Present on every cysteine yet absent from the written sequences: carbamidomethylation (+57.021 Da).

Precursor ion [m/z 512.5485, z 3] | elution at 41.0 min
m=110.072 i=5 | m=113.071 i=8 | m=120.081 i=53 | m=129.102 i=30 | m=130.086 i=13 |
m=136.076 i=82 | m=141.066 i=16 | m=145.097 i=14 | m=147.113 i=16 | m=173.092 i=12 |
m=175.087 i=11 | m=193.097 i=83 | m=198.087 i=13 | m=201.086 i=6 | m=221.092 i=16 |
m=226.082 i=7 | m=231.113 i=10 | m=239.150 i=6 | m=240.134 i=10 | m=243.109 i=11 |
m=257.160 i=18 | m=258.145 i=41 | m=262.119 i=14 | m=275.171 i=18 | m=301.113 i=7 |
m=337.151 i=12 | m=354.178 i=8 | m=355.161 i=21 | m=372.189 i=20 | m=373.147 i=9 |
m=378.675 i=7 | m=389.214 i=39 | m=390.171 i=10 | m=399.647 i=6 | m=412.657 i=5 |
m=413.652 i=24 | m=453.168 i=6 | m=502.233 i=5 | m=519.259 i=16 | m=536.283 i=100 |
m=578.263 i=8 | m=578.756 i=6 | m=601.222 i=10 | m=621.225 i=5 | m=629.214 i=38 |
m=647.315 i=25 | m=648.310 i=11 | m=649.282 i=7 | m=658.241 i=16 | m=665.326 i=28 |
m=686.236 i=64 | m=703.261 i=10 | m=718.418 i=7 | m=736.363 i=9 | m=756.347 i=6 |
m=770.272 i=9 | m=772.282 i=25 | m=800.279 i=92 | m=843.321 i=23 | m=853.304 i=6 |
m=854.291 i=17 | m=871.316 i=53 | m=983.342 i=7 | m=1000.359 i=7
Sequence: GYASPEGNAEFNQK + an aluminium ion in place of three protons (+23.958 Da) (site open), probability 90%
Measured neutral mass: 1534.624 Da
Peak labels:
m/z 120.08: Imm-F
m/z 129.10: y1-H2O
m/z 130.09: y1-NH3
m/z 136.08: Imm-Y
m/z 147.11: y1
m/z 173.09: internal AE-CO
m/z 193.10: a2
m/z 201.09: internal AE
m/z 221.09: b2
m/z 243.11: internal NQ
m/z 257.16: y2-H2O
m/z 258.15: y2-NH3
m/z 262.12: internal FN
m/z 275.17: y2
m/z 372.19: y3-NH3
m/z 389.21: y3
m/z 519.26: y4-NH3
m/z 536.28: y4
m/z 601.22: a6
m/z 629.21: b6
m/z 647.32: y5-H2O
m/z 658.24: a7
m/z 665.33: y5
m/z 686.24: b7
m/z 736.36: y6
m/z 772.28: a8
m/z 800.28: b8
m/z 843.32: a9
m/z 853.30: b9-H2O
m/z 854.29: b9-NH3
m/z 871.32: b9
m/z 1000.36: b10

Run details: Sample from Segatella baroniae B14. Sample details: strain: B14; material: cells; medium: M2-B. Proteolysis was carried out with trypsin. Fragmentation was carried out by HCD, with Q Exactive HF as the instrument.